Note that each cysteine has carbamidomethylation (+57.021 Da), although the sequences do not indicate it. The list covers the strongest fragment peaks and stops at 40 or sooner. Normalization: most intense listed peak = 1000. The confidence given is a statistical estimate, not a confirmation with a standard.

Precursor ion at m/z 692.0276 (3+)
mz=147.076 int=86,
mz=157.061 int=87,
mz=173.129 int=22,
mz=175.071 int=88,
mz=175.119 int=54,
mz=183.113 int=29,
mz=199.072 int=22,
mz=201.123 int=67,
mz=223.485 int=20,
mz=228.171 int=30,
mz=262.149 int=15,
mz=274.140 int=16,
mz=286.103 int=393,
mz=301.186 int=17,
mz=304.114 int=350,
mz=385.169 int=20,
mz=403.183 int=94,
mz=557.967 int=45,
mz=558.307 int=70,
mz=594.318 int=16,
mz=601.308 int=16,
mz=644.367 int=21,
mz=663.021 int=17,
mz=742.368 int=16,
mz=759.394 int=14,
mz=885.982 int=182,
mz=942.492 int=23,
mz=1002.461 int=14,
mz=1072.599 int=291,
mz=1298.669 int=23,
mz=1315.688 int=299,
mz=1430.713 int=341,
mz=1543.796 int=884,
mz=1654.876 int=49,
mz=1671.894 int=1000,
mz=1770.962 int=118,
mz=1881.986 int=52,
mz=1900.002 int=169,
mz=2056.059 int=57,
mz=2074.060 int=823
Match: SSEVKLDQDLNRQIWSR (0.99)
PTMs: none
Molecular formula: C88H144N28O30
Calculated mass: 2073.0603 Da
Explained intensity: 93%
Backbone bonds with an ion: 11 of 16
Protein: Large ribosomal subunit protein eL31 (rpl31e, A0A060HIG5)
Position in protein: 45-61
Taxon: Nitrososphaera viennensis
Peak labels:
* 175.119 = y1
* 262.149 = y2
* 1072.599 = y8
* 594.318 = y9 2+
* 1315.688 = y10
* 1430.713 = y11
* 1543.796 = y12
* 1671.894 = y13
* 1770.962 = y14
* 885.982 = y14 2+
* 1900.002 = y15
* 663.021 = y16 3+
* 175.071 = b2
* 304.114 = b3
* 403.183 = b4
* 644.367 = b6
* 759.394 = b7
* 942.492 = y7-NH3
* 1298.669 = y10-NH3
* 1654.876 = y13-NH3
* 1881.986 = y15-H2O
* 157.061 = b2-H2O
* 286.103 = b3-H2O
* 385.169 = b4-H2O
* 742.368 = b7-NH3
* 147.076 = a2
* 2074.060 = p
* 228.171 = int VK

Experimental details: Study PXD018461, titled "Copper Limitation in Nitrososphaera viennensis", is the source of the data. Organism(s): Nitrososphaera viennensis EN76. Recorded for this sample: strain: EN76; material: cells; treatment: copper limitation (TETA chelator); time: 13 days; extract: TRIzol protein extract. Digestion enzyme: trypsin. The instrument in this experiment was Q Exactive Plus. Processing: isotope clusters collapsed and converted to charge 1; other peaks left as measured.